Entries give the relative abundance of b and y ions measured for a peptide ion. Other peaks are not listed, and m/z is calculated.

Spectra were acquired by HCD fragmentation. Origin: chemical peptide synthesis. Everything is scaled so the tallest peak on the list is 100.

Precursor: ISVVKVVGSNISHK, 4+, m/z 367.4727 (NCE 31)
147.113 43 y1
201.123 28 b2
284.172 39 y2
371.204 100 y3
484.288 29 y4
534.812 23 y10^2
584.346 12 y11^2
598.331 26 y5
685.363 9 y6
742.384 74 y7
841.453 52 y8
940.521 54 y9

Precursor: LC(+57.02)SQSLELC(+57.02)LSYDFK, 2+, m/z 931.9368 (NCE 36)
147.113 21 y1
274.122 100 b2
294.181 64 y2
361.154 26 b3
409.208 33 y3
489.213 2 b4
572.271 32 y4
576.245 2 b5
659.304 62 y5
772.388 27 y6
818.371 5 b7
932.418 45 y7
1045.502 32 y8
1174.545 27 y9
1287.629 14 y10
1374.661 13 y11
1589.752 5 y13

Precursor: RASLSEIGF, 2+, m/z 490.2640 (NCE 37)
166.086 44 y1
223.108 27 y2
315.178 1 b3
428.262 5 b4
515.294 7 b5
644.336 100 b6
757.420 10 b7
814.442 14 b8

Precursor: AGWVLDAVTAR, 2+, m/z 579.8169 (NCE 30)
129.066 1 b2
175.119 7 y1
246.156 3 y2
315.145 60 b3
347.204 9 y3
414.214 15 b4
446.272 12 y4
515.788 2 y9^2
517.309 26 y5
527.298 3 b5
632.336 60 y6
745.420 100 y7
844.489 44 y8

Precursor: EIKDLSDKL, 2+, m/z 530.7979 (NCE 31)
132.102 26 y1
243.134 14 b2
260.197 55 y2
371.229 5 b3
375.224 16 y3
409.735 57 y7^2
462.256 32 y4
465.251 79 b8^2
466.277 30 y8^2
486.256 15 b4
575.340 31 y5
599.340 7 b5
690.367 72 y6
801.399 27 b7
818.462 100 y7
929.494 15 b8

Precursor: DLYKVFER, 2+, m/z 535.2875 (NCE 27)
175.119 25 y1
229.118 36 b2
304.162 7 y2
339.700 16 y5^2
392.182 15 b3
421.232 87 y6^2
451.230 49 y3
477.774 44 y7^2
520.277 5 b4
550.298 100 y4
619.345 15 b5
678.393 92 y5
766.413 3 b6
841.457 66 y6
895.456 5 b7

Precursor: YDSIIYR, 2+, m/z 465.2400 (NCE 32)
175.119 20 y1
279.098 25 b2
338.182 14 y2
366.130 8 b3
451.266 45 y3
564.350 17 y4
651.382 100 y5
766.409 62 y6

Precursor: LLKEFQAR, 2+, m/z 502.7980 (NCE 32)
175.119 8 y1
227.175 10 b2
246.156 4 y2
355.270 1 b3
374.215 7 y3
389.714 83 y6^2
446.256 28 y7^2
484.313 7 b4
521.283 49 y4
650.326 100 y5
778.421 91 y6
891.505 11 y7

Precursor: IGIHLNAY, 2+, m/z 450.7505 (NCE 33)
171.113 5 b2
182.081 100 y1
253.118 17 y2
324.695 6 b6^2
421.256 45 b4
480.245 1 y4
534.340 16 b5
617.304 9 y5
648.383 26 b6
719.420 20 b7
730.388 1 y6
787.410 12 y7

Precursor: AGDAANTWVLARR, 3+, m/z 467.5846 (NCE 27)
129.066 16 b2
175.119 3 y1
244.093 19 b3
315.130 4 b4
400.748 2 y6^2
451.272 5 y7^2
508.293 24 y8^2
543.812 58 y9^2
579.331 68 y10^2
636.844 87 y11^2
665.355 100 y12^2

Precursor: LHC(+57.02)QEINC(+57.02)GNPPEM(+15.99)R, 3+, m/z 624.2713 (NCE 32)
175.119 3 y1
251.150 14 b2
274.628 5 y4^2
322.154 7 y2
323.155 67 y5^2
334.645 4 b5^2
411.181 8 b3
448.208 4 b7^2
451.197 2 y3
528.224 7 b8^2
539.240 8 b4
548.250 35 y4
556.734 1 b9^2
645.302 100 y5
668.282 38 b5
759.345 9 y6
781.366 29 b6
816.367 11 y7
895.409 21 b7
976.398 4 y8
1055.440 4 b8
1090.440 2 y9
1112.461 6 b9
1226.504 10 b10